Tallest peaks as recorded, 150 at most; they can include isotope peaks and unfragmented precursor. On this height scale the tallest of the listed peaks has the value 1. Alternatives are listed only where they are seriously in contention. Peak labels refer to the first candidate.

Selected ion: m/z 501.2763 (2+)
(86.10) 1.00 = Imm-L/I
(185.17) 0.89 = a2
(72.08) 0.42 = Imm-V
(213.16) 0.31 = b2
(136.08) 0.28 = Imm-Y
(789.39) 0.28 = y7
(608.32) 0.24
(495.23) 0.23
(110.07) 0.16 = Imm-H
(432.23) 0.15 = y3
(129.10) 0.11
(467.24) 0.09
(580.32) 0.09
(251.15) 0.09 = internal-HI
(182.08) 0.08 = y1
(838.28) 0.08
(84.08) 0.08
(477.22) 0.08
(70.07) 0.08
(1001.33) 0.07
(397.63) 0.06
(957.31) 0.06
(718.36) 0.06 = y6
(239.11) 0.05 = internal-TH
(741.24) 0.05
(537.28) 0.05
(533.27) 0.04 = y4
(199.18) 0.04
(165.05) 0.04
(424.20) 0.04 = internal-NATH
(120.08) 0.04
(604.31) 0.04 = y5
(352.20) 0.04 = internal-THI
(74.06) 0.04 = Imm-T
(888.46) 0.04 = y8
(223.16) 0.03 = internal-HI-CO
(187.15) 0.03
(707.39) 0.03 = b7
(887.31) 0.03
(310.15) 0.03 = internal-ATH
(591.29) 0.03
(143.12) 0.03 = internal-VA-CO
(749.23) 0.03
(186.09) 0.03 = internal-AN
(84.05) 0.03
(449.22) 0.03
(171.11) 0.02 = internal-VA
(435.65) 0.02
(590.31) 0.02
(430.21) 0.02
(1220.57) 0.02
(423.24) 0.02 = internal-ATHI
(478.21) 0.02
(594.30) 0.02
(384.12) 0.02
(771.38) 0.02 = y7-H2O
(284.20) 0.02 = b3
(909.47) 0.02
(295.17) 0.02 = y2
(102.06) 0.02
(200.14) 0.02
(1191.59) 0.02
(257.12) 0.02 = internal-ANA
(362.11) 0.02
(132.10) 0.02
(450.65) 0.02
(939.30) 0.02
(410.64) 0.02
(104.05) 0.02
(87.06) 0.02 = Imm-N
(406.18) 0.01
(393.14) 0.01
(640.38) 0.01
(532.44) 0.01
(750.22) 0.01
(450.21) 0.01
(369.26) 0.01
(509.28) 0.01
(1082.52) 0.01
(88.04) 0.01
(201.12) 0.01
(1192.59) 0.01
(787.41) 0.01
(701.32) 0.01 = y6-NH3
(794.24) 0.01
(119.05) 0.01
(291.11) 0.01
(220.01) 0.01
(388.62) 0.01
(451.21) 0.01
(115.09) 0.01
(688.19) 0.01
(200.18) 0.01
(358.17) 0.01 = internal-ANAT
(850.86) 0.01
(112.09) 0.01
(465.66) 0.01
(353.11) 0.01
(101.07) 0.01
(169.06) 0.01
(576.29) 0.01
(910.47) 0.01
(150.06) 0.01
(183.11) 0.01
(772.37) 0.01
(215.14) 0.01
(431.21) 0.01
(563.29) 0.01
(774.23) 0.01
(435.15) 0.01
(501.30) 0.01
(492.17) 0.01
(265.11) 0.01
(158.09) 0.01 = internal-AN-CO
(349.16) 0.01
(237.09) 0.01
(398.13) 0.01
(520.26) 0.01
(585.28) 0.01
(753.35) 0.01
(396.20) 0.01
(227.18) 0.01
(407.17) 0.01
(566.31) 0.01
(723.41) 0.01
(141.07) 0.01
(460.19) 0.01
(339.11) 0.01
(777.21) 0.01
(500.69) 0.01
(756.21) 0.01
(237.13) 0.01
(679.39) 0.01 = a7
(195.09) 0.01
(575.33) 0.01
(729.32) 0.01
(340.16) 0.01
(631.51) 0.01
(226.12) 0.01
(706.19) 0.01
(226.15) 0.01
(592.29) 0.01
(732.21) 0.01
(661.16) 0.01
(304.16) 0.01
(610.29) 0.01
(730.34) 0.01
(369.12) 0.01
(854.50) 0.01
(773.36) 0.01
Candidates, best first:
1. LVANATHIY (99%)
Mods: none
Chemical formula: C46H72N12O13
Precursor mass error: +3.9 ppm
Bonds covered: 8 of 8
Protein match: Patatin-like phospholipase domain-containing protein 2 (PNPLA2, Q96AD5)
Organism: Homo sapiens
Observed mass: 1000.538 Da

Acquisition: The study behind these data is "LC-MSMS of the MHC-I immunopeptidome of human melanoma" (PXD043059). The sample was sourced from Homo sapiens. Recorded for this sample: extract: MHC class I immunoprecipitated peptides. No protease digestion was performed before the peptides were measured. Instrument used: orbitrap.